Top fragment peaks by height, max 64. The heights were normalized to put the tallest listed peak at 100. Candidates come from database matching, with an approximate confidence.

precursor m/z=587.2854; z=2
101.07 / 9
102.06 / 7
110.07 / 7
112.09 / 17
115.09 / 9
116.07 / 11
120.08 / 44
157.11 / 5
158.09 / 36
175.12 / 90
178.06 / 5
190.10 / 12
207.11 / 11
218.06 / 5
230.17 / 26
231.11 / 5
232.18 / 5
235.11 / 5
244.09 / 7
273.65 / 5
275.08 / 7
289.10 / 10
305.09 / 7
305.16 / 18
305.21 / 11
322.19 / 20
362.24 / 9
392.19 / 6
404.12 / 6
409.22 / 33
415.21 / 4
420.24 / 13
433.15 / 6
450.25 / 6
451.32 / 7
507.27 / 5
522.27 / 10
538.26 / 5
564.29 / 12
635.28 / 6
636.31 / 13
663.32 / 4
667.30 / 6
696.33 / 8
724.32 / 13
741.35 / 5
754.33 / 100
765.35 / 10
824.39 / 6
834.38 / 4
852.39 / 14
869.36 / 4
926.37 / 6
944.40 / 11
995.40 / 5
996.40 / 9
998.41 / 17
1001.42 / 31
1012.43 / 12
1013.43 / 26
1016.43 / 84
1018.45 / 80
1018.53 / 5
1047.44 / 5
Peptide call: (+304.21)-GC(+57.02)NESFR
Confidence in the match: 99%
Elemental formula: C42[13C]7H77N13[15N]2O16S | Bond coverage: 6 of 6 | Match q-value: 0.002 | Measured neutral mass: 1172.556 Da
Fragment assignments:
175.12,y1
322.19,y2
409.22,y3
538.26,y4
362.24,b1
522.27,b2
636.31,b3
765.35,b4
852.39,b5
157.11,y1-H2O
158.09,y1-NH3
305.16,y2-NH3
392.19,y3-NH3
635.28,y5-NH3
834.38,b5-H2O
824.39,a5
404.12,int. C(+57.02)NE
102.06,immonium E
112.09,immonium R-NH3
120.08,immonium F
305.21,intact tag

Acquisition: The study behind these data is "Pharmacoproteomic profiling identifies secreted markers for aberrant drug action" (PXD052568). The analysed material came from Homo sapiens. The sample was digested using trypsin.